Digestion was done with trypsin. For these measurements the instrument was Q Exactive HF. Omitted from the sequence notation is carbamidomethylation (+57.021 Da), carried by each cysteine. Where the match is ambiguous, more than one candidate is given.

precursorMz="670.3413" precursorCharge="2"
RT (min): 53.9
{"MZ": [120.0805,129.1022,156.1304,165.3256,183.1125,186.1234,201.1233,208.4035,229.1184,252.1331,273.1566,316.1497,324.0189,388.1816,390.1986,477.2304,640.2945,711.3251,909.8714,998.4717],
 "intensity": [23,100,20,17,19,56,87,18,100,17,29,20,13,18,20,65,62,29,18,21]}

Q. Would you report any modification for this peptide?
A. No.

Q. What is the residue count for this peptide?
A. Peptide length = 13 residues.

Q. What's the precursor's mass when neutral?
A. It comes to 1338.668 Da, via (m/z − 1.00728) × 2.

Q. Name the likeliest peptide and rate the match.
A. LDLSSLAYSGKDA (0.99)

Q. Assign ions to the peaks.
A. 186.1234 int GK; 201.1233 a2; 229.1184 b2; 273.1566 int SGK; 316.1497 y3-NH3; 388.1816 int SGKD; 390.1986 y4; 477.2304 y5; 640.2945 y6; 711.3251 y7; 998.4717 y10

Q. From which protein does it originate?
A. Frataxin, mitochondrial (FXN, Q16595), residues 198 to 210.